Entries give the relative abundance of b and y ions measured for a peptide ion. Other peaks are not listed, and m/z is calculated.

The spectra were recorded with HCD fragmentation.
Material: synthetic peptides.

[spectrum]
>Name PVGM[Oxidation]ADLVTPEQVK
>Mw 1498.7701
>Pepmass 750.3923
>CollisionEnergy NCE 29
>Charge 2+
# mz|Abund|Annotation
147.113|0.14|y1
197.128|0.42|b2
246.181|0.16|y2
254.150|0.22|b3
374.240|0.12|y3
401.185|0.27|b4
472.222|0.21|b5
503.282|0.02|y4
587.249|0.25|b6
600.335|1.00|y5
652.332|0.03|y12++
700.333|0.14|b7
701.383|0.91|y6
701.866|0.08|y13++
799.402|0.27|b8
800.451|0.50|y7
900.450|0.35|b9
913.535|0.33|y8
1028.562|0.40|y9
1099.599|0.40|y10
1126.545|0.08|b11
1246.635|0.07|y11
1254.604|0.07|b12
1303.656|0.76|y12
1353.672|0.02|b13
1402.725|0.07|y13

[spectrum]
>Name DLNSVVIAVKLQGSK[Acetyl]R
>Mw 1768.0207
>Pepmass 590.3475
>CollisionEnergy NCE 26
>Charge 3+
# mz|Abund|Annotation
175.119|0.02|y1
229.118|0.13|b2
343.161|0.06|b3
429.761|0.08|y7++
430.193|0.09|b4
479.296|0.08|y8++
489.278|0.06|y4
514.814|0.18|y9++
529.262|0.02|b5
571.356|0.44|y10++
617.337|0.08|y5
620.890|1.00|y11++
628.330|0.02|b6
670.425|0.29|y12++
713.941|0.32|y13++
730.421|0.10|y6
770.962|0.66|y14++
858.516|0.10|y7
957.584|0.02|y8
1028.621|0.05|y9

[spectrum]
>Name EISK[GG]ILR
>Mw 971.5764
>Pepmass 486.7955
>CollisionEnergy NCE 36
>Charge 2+
# mz|Abund|Annotation
175.119|0.29|y1
243.134|0.04|b2
288.203|0.33|y2
322.216|0.02|y4++
365.732|0.05|y5++
401.287|0.50|y3
643.425|0.15|y4
730.457|1.00|y5
843.541|0.04|y6

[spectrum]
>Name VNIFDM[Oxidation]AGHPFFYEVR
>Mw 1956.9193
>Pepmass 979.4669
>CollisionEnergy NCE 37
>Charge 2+
# mz|Abund|Annotation
175.119|0.20|y1
214.119|0.91|b2
274.187|0.34|y2
327.203|0.14|b3
403.230|0.06|y3
547.775|0.01|y8++
566.293|0.09|y4
589.298|0.03|b5
611.804|0.01|y10++
685.322|0.04|y11++
713.362|0.12|y5
860.430|0.09|y6
957.483|1.00|y7
1094.542|0.13|y8
1151.563|0.21|y9
1222.600|0.15|y10

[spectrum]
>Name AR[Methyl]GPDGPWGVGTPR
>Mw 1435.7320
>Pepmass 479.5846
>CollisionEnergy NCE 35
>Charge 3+
# mz|Abund|Annotation
175.119|0.07|y1
272.172|0.12|y2
284.646|0.02|b6++
299.183|0.01|b3
333.172|0.13|b7++
373.219|0.06|y3
426.212|0.06|b8++
430.241|0.66|y4
454.722|0.13|b9++
511.262|0.43|b5
529.309|0.28|y5
568.284|1.00|b6
586.331|0.96|y6
772.410|0.31|y7
851.416|0.04|b8
908.437|0.21|b9

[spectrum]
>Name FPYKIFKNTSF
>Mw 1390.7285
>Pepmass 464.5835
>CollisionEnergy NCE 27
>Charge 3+
# mz|Abund|Annotation
166.086|0.31|y1
245.128|0.06|b2
253.118|0.08|y2
408.192|0.01|b3
468.209|0.01|y4
492.779|0.08|y8++
519.792|0.01|b8++
536.287|0.03|b4
570.316|0.02|b9++
574.311|0.20|y9++
596.304|0.10|y5
613.832|0.16|b10++
622.837|1.00|y10++
649.371|0.06|b5
743.372|0.13|y6
796.439|0.02|b6
856.456|0.13|y7
984.551|0.08|y8
1147.615|0.02|y9

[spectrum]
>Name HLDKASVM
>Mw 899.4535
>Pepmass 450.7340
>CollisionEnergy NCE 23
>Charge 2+
# mz|Abund|Annotation
150.058|1.00|y1
249.127|0.31|y2
283.158|0.06|b5++
326.674|0.21|b6++
336.159|0.08|y3
376.208|0.04|b7++
565.309|0.56|b5
652.341|1.00|b6
751.410|0.79|b7

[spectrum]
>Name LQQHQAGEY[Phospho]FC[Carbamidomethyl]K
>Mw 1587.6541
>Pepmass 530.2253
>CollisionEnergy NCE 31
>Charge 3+
# mz|Abund|Annotation
147.113|0.43|y1
242.150|0.41|b2
307.143|0.50|y2
318.167|0.07|b5++
442.156|0.07|y6++
454.212|0.31|y3
507.267|0.14|b4
610.234|0.61|y9++
635.326|0.06|b5
674.263|0.06|y10++
697.242|0.44|y4
706.363|0.15|b6
721.782|0.16|b11++
738.292|0.05|y11++
826.284|0.15|y5
883.306|1.00|y6
954.343|0.80|y7
1082.401|0.06|y8
1219.460|0.05|y9

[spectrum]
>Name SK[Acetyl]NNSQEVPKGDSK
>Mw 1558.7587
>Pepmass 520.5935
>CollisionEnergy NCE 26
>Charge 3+
# mz|Abund|Annotation
147.113|0.02|y1
234.145|0.40|y2
258.145|0.37|b2
316.174|0.07|y6++
365.708|0.04|y7++
372.188|0.04|b3
406.193|0.02|y4
415.686|0.03|b7++
486.231|0.04|b4
494.259|0.02|y9++
537.775|0.08|y10++
594.796|0.16|y11++
631.341|0.29|y6
651.818|1.00|y12++
663.818|0.16|b12++
701.321|0.03|b6
730.409|0.06|y7
736.871|0.03|y13++
830.364|0.06|b7
859.452|0.05|y8
929.432|0.04|b8
987.511|0.02|y9
1074.543|0.03|y10

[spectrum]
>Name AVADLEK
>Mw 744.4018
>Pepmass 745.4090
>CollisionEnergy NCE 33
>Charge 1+
# mz|Abund|Annotation
147.113|0.42|y1
171.113|0.69|b2
242.150|0.25|b3
276.155|0.36|y2
357.177|1.00|b4
389.239|0.53|y3
470.261|0.24|b5
504.266|0.42|y4
575.304|0.50|y5
599.304|0.13|b6